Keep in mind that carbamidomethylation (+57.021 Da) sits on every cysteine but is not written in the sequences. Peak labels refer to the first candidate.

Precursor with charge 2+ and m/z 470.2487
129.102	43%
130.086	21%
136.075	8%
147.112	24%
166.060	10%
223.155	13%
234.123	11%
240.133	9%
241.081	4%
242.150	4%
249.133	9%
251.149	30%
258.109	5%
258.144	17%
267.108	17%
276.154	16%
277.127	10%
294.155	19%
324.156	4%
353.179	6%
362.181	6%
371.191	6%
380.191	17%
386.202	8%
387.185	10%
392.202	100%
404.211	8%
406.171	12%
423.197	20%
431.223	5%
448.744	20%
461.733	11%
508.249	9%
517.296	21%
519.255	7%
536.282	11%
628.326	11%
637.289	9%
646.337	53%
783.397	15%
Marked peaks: 147.112 y1 | 276.154 y2 | 404.211 y3 | 517.296 y4 | 646.337 y5 | 783.397 y6 | 392.202 y6^2+ | 294.155 b2 | 423.197 b3 | 536.282 b4 | 130.086 y1-NH3 | 258.144 y2-H2O | 386.202 y3-H2O | 387.185 y3-NH3 | 628.326 y5-H2O | 324.156 b5-NH3^2+ | 129.102 a1 | 461.733 precursor-NH3^2+ | 242.150 internal LQ | 258.109 internal QE | 267.108 internal HE | 353.179 internal ELQ-H2O | 362.181 internal HEL-H2O | 371.191 internal ELQ | 380.191 internal HEL | 508.249 internal HELQ
Likeliest peptide: [Carbamyl]-LHELQEK (0.90)
Elemental formula: C40H66N12O14; Calculated mass: 938.4821 Da; Cleavages seen: 6 of 6; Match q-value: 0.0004; Protein match: Apolipoprotein A-I (APOA1, P02647); Position in protein: 158-164; Protein's organism: Homo sapiens

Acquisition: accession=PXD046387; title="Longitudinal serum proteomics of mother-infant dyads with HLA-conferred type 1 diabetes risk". Material from Homo sapiens was analysed. Serum proteomes were profiled longitudinally in mother-infant dyads with HLA-conferred type 1 diabetes susceptibility, where infants were weaned to extensively hydrolyzed or regular infant formula. Maternal samples were taken in pregnancy, at delivery and postpartum, and infant samples from cord blood onward, to study feeding effects, dyad correlations and perinatal and age-related changes. Protease used: trypsin. Spectra were recorded on Q Exactive HF using HCD fragmentation.